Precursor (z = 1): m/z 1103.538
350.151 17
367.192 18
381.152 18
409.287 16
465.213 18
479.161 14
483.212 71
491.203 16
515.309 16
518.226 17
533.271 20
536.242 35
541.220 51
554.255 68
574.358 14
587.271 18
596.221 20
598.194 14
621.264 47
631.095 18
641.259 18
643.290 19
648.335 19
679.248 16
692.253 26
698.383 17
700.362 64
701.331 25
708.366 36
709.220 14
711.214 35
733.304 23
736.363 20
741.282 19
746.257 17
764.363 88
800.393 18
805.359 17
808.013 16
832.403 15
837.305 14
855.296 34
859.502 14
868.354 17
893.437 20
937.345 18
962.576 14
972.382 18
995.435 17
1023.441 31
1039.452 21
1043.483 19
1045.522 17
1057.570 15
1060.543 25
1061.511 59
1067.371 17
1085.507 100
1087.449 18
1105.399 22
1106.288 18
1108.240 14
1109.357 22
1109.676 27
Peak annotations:
708.366  y6+
893.437  y8+
483.212  b5+
554.255  b6+
701.331  b7+
800.393  b8+
805.359  y7-NH3+
465.213  b5-H2O+
536.242  b6-H2O+
1085.507  parent-H2O+
Match: [-17.0265]-QVANSAFVER
Probability: 0.99
Lower-ranked matches: none
Modified residues: cyclisation to pyroglutamate on the N-terminus | Chemical formula: C48H74N14O16 | Theoretical neutral mass: 1102.5407 Da | Matched intensity: 25% | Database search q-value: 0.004 | Neutral mass: 1102.531 Da

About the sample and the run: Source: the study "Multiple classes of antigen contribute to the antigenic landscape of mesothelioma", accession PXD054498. Organism of origin: Homo sapiens. The study maps the HLA class I immunopeptidome of mesothelioma to find candidate vaccine antigens such as cancer-testis antigens, endogenous retrovirus peptides and modified peptides. This deposit holds four pleural effusion cell samples, one per patient with epithelioid mesothelioma, each analysed once; there is no control group. Recorded for this sample: material: pleural effusion cells; clinical group: epithelioid malignant pleural mesothelioma; extract: HLA class I peptides (W6/32 immunoprecipitation). Digestion protocol: none (no protease). Instrument used: Bruker Daltonics timsTOF series.